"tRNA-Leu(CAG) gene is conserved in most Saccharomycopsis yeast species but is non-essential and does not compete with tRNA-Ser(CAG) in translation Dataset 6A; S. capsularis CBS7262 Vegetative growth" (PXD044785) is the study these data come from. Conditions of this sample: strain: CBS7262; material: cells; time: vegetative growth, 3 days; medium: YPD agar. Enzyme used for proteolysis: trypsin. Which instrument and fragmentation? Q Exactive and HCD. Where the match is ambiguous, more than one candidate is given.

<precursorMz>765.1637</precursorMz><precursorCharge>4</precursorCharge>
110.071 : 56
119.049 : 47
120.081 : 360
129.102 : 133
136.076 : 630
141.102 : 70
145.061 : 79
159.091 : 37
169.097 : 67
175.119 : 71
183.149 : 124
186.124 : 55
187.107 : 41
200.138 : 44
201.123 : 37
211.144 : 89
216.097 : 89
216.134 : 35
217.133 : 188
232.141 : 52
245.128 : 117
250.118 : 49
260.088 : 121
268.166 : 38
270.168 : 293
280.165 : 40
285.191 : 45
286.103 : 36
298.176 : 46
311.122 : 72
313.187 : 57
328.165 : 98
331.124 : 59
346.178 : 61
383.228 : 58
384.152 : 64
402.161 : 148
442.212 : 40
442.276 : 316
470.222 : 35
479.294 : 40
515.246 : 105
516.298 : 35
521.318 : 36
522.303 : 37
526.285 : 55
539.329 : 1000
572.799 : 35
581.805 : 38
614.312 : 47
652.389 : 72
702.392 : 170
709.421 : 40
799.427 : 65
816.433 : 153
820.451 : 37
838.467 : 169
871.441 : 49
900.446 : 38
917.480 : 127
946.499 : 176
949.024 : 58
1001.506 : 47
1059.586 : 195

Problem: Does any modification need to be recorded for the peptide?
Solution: Yes. On the peptide: carbamidomethylation on K8.

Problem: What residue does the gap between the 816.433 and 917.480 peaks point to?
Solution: The interval measures 101.047 and matches threonine (T), residue mass 101.048.

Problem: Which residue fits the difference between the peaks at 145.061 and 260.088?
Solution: The interval measures 115.027 and matches aspartate (D), residue mass 115.027.

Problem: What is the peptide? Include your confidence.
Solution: {"SGDAAIVK[+57.0215]FIPSKPLSVEPFTNYPPLGR": 0.90}

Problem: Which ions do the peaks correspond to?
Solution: y5 at 539.329, imm. Y at 136.076, imm. F at 120.081, y4 at 442.276, y5++ at 270.168, b10 at 1059.586, int(PF-CO) at 217.133, b9 at 946.499, y6 at 702.392, y7 at 816.433, b5 at 402.161, y8 at 917.480, int(IP-CO) at 183.149, b3 at 260.088, int(PF) at 245.128, b6 at 515.246, int(PFT-H2O) at 328.165, int(IP) at 211.144, int(TN) at 216.097, b2 at 145.061, y1 at 175.119, int(SV-H2O) at 169.097, b8 at 799.427, b5-H2O at 384.152, int(PFT) at 346.178, b4 at 331.124, b18++ at 949.024, int(PSK) at 313.187, int(PLSVE) at 526.285, y2 at 232.141, b7 at 614.312, int(IPS) at 298.176, int(VK[+57.0215]) at 285.191, int(SV) at 187.107, int(IPS-H2O) at 280.165, int(PLG) at 268.166, y5-NH3 at 522.303, int(LS) at 201.123, int(SK) at 216.134

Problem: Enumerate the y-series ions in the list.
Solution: y1, y2, y4, y5, y6, y7 and y8.

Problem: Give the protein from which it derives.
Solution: Translation elongation factor 1-alpha (A9QGY8), residues 295 to 322.